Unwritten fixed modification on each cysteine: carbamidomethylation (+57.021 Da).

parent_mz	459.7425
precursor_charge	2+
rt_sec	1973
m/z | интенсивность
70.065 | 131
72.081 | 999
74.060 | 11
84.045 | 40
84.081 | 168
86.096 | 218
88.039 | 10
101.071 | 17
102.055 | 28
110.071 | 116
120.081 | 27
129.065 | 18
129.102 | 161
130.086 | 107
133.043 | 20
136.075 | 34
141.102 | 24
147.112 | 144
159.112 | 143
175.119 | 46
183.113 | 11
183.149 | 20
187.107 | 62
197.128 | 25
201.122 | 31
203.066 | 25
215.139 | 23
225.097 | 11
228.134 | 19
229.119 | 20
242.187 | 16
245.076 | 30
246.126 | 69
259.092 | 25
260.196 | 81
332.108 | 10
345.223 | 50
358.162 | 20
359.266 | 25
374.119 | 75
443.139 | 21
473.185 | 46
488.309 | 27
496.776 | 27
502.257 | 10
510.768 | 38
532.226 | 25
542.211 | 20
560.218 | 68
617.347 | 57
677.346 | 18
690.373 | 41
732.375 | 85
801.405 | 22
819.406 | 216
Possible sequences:
1) VSDEEVIK, confident
Modified residues: none
Calculated mass: 917.4706 Da
Mass error: -0.1 ppm
Backbone bonds with an ion: 7 of 7
Residues whose order the peaks leave open: none
Fragment ions: {"immonium V": 72.081, "immonium E-H2O": 84.045, "immonium K-NH3": 84.081, "immonium L/I": 86.096, "immonium D": 88.039, "immonium E": 102.055, "y1-H2O": 129.102, "y1-NH3": 130.086, "y1": 147.112, "a2": 159.112, "b2": 187.107, "internal EV-CO": 201.122, "internal SD": 203.066, "internal EV": 229.119, "y2-H2O": 242.187, "internal DE": 245.076, "internal EE": 259.092, "y2": 260.196, "internal SDE": 332.108, "internal EEV": 358.162, "y3": 359.266, "internal DEE": 374.119, "internal DEEV": 473.185, "y4": 488.309, "a5": 532.226, "b5-H2O": 542.211, "b5": 560.218, "y5": 617.347, "y6": 732.375, "y7": 819.406}

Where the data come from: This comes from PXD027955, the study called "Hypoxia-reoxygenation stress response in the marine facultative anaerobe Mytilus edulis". The origin of the sample is Mytilus edulis. Digestion was done with trypsin. Data acquired on Q Exactive.